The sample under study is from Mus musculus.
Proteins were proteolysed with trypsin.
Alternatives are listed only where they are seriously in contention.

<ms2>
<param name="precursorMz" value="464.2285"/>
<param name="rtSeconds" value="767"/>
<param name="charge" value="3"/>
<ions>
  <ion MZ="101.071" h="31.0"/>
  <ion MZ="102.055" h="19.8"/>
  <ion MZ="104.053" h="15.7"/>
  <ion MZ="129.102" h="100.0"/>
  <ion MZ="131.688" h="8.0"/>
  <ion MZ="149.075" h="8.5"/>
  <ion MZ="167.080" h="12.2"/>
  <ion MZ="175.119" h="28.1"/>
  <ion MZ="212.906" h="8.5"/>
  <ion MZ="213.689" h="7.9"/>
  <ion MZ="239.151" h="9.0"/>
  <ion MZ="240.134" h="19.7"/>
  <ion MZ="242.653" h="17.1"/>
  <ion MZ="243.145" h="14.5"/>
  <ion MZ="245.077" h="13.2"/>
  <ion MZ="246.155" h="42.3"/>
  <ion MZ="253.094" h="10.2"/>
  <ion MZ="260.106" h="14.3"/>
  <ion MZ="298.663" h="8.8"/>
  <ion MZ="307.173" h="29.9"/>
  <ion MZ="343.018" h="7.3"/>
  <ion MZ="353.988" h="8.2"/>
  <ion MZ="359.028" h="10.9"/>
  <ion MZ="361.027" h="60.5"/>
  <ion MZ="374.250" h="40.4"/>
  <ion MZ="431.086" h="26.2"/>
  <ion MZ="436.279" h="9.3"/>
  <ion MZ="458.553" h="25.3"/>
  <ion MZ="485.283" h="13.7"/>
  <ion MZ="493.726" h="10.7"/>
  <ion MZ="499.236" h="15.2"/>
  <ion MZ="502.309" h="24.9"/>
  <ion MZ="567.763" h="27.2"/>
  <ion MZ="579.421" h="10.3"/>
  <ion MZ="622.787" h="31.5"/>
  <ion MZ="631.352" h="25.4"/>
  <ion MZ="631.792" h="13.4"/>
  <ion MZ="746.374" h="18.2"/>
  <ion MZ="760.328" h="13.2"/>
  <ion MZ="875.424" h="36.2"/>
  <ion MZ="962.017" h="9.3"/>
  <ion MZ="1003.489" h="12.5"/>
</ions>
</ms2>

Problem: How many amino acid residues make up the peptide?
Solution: Its length is 11 residues.

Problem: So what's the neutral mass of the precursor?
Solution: (m/z − 1.00728) × 3 = 1389.664 Da.

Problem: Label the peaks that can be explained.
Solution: 101.071 (Imm-Q); 102.055 (Imm-E); 104.053 (Imm-M); 175.119 (y1); 239.151 (b2-H2O); 240.134 (b2-NH3); 243.145 (y4-NH3^2); 245.077 (internal-ED); 246.155 (y2); 260.106 (internal-QM); 307.173 (y5-H2O^2); 374.250 (y3); 458.553 (prec-NH3^3); 485.283 (y4-NH3); 493.726 (y8-NH3^2); 499.236 (b4-NH3); 502.309 (y4); 567.763 (y9^2); 622.787 (y10-H2O^2); 631.352 (y5); 631.792 (y10^2); 746.374 (y6); 760.328 (b6); 875.424 (y7)

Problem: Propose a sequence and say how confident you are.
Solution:
- KQMQEDEQKAR	high, 99%